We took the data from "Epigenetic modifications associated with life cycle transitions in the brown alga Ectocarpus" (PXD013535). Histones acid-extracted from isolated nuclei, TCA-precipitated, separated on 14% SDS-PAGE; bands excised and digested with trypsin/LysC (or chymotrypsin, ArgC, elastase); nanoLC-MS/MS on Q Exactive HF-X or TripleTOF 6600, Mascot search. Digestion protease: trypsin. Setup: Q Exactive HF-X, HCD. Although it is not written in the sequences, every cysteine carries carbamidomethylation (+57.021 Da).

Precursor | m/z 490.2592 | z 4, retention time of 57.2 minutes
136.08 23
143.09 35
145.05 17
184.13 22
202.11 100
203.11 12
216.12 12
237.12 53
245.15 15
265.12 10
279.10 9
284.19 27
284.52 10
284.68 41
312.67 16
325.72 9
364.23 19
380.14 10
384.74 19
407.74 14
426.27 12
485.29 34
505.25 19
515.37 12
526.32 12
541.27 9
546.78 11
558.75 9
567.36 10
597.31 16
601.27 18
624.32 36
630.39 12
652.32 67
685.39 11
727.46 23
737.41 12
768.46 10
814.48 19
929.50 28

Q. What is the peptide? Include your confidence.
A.
1) SRGFGFITYDSPDIVRK [0.99]

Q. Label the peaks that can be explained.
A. 652.32 = b6; 624.32 = y16^3+; 929.50 = y8; 136.08 = imm. Y; 505.25 = b5; 814.48 = y7; 364.23 = y6^2+; 597.31 = y10^2+; 407.74 = y7^2+; 630.39 = y5; 515.37 = y4; 546.78 = y9^2+; 380.14 = int(TYD)

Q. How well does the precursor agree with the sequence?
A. The error is +1.0 ppm relative to the theoretical m/z of 490.2587.

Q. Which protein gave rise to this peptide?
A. RNA-binding protein, putative (Esi_0208_0011, D7FQT7), residues 215 to 231.